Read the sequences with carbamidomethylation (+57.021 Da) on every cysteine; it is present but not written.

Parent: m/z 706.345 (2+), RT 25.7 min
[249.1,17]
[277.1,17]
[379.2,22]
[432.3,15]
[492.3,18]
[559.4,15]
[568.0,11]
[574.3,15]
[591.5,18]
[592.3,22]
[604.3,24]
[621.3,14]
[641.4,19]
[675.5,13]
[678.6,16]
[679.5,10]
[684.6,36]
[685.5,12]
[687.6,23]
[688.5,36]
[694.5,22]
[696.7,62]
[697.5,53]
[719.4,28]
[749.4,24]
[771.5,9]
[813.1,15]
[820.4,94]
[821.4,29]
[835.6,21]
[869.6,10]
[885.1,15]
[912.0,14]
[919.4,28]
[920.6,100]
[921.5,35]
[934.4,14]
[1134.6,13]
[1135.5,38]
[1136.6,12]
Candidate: LYSQVTDGDSGLR picked at isotope +1, highly likely; alternatively LYSQ[Deamidated]VTDGDSGLR, less likely
Mods: none
Elemental formula: C59H95N17O23
Matched intensity: 38%
Backbone bonds with an ion: 6 of 12
Protein: Proteasome subunit beta (prcB, P9WHT9)
Neutral mass: 1410.675 Da (M+1 peak)
Order not shown by the fragments: L1-Y2, S3-Q4, G8-D9, S10-R13
Fragment matches (top candidate):
mz,ion
249.1,a2
277.1,b2
432.3,y4
492.3,b4
568.0,y11++
574.3,b5-NH3
591.5,b5
604.3,y6
696.7,precursor-H2O++
719.4,y7
820.4,y8
821.4,y8 M+1
919.4,y9
1134.6,y11

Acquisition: The sample was taken from Mycobacterium tuberculosis variant bovis BCG. Recorded for this sample: strain: BCG; material: membrane vesicles; extract: SDS-PAGE in-gel tryptic digest. Digestion of the proteins employed trypsin. The measurements were made on LTQ Orbitrap Velos Pro. The fragment scans are low resolution (about ±0.5 m/z).